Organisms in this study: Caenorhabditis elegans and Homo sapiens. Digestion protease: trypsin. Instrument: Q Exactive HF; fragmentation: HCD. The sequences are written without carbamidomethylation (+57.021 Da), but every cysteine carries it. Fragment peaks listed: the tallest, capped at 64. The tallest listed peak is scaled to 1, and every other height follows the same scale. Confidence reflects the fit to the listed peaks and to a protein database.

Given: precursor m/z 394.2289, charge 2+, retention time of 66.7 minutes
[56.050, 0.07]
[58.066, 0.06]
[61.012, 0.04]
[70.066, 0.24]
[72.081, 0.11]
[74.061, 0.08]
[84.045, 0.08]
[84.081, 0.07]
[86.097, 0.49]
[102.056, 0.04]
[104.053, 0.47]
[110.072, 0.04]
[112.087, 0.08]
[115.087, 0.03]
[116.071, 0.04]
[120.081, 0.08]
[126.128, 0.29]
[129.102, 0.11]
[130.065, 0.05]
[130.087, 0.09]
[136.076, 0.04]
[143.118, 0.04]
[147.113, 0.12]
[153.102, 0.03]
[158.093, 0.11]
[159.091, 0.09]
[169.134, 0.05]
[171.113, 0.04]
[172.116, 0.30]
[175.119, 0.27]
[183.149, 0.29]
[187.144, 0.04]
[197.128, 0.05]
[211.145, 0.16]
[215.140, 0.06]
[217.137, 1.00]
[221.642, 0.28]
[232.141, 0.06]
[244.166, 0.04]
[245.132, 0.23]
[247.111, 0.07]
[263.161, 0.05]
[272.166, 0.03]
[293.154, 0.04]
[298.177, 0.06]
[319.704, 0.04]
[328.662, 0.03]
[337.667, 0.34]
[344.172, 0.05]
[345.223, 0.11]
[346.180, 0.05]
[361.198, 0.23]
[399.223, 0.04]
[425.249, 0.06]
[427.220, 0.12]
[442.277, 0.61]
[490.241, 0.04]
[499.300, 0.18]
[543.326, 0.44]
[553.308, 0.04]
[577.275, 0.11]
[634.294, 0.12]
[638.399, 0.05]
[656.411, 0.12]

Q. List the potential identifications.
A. MLTPLGR (confidence 0.99)

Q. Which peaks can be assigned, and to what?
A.
mz,ion
70.066,imm. P
74.061,imm. T
86.097,imm. L/I
104.053,imm. M
112.087,imm. R-17
143.118,int(LG-28)
158.093,y1-17
171.113,int(LG)
175.119,y1
183.149,int(PL-28)
187.144,int(LT-28)
197.128,int(LT-18)
211.145,int(PL)
215.140,int(LT)
217.137,a2
221.642,y4(2+)
232.141,y2
245.132,b2
263.161,y5-18(2+)
272.166,y5(2+)
319.704,y6-18(2+)
345.223,y3
346.180,b3
425.249,y4-17
442.277,y4
543.326,y5
638.399,y6-18
656.411,y6

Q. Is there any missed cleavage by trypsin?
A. None were missed.

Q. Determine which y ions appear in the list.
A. y1, y2, y3, y4, y5 and y6.